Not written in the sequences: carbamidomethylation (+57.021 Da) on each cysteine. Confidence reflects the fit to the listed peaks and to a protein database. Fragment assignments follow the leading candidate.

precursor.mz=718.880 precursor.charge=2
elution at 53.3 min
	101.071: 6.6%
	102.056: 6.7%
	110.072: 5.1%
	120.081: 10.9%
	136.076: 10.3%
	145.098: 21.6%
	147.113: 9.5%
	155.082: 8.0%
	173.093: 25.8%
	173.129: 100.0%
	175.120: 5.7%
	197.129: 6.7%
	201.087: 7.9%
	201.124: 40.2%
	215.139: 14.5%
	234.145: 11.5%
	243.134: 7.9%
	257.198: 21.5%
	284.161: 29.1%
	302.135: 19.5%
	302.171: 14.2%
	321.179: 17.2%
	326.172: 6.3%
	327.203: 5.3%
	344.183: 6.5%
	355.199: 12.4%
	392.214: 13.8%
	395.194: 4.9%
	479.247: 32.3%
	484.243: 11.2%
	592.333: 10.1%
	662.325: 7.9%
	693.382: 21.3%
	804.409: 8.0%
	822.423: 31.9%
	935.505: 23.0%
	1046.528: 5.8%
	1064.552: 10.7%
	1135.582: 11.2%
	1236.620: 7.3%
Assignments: imm. E = 102.056; int TA-CO = 145.098; y1 = 147.113; int TA-H2O = 155.082; int TA = 173.093; a2 = 173.129; int LT-H2O = 197.129; int AE = 201.087; b2 = 201.124; int LT = 215.139; y2 = 234.145; int EI = 243.134; b3-H2O = 284.161; int TAE = 302.135; b3 = 302.171; y3 = 321.179; int IET-H2O = 326.172; int IET = 344.183; b4-H2O = 355.199; y4 = 392.214; y5 = 479.247; b5-H2O = 484.243; y6 = 592.333; y7 = 693.382; y8-H2O = 804.409; y8 = 822.423; y9 = 935.505; y10-H2O = 1046.528; y10 = 1064.552; y11 = 1135.582; y12 = 1236.620
Possible identities:
* SLTAEIETLSASSK [medium, 75%]
* TLSAEIETLSASSK [very low, 25%]
Another sequence also explains some of the peaks.
Precursor neutral mass: 1435.745 Da

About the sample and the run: Proteolysis: trypsin. Acquisition instrument: Q Exactive.